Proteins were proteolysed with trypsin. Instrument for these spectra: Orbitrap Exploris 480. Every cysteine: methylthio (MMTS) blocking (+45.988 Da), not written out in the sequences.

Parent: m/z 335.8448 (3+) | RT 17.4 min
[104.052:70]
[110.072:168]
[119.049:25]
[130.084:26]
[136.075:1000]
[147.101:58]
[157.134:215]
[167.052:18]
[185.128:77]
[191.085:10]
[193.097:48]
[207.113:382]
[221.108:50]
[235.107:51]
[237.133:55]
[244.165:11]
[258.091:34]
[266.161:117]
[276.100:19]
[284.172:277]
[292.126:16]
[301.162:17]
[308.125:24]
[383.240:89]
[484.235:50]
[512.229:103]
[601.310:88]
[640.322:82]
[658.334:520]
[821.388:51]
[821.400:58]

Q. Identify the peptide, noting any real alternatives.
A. {"LAYGSMVHK": "high"}

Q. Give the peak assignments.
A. M immonium = 104.052, H immonium = 110.072, y1-17 = 130.084, Y immonium = 136.075, a2 = 157.134, b2 = 185.128, internal AY-28 = 207.113, internal AY = 235.107, internal VH = 237.133, internal GSM-18 = 258.091, y2-18 = 266.161, internal GSM = 276.100, y2 = 284.172, internal AYG = 292.126, y5(2+) = 301.162, internal YGS = 308.125, y3 = 383.240, y5 = 601.310, y6-18 = 640.322, y6 = 658.334, y7 = 821.400